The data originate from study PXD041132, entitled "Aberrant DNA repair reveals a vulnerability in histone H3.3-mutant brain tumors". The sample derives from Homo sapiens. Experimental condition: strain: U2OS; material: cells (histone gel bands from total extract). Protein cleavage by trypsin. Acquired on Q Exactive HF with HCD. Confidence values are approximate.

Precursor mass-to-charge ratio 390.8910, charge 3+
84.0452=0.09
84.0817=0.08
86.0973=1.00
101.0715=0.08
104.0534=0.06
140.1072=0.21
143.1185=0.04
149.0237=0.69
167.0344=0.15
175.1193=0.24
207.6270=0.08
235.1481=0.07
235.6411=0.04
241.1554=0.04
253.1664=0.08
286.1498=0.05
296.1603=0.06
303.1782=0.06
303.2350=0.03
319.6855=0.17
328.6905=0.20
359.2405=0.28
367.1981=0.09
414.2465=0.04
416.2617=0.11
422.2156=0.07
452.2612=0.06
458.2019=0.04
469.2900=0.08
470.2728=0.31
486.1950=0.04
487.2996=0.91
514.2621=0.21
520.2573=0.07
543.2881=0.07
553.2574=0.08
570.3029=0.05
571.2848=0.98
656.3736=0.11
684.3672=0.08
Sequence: LREDGIQK[Propionyl]R (90%)
Molecular formula: C49H87N17O16
Explained intensity: 65%
From protein: AH receptor-interacting protein (AIP, O00170)
Taxon: Homo sapiens
Order not shown by the fragments: L1-D4
Annotation: 84.0452 is Imm-E-18; 86.0973 is Imm-L/I; 101.0715 is Imm-Q; 175.1193 is y1; 235.6411 is y3-17^2; 253.1664 is b2-17; 286.1498 is internal-RE; 359.2405 is y2; 458.2019 is internal-REDG; 469.2900 is y3-18; 470.2728 is y3-17; 487.2996 is y3; 514.2621 is b4; 543.2881 is a5; 571.2848 is b5; 656.3736 is a6; 684.3672 is b6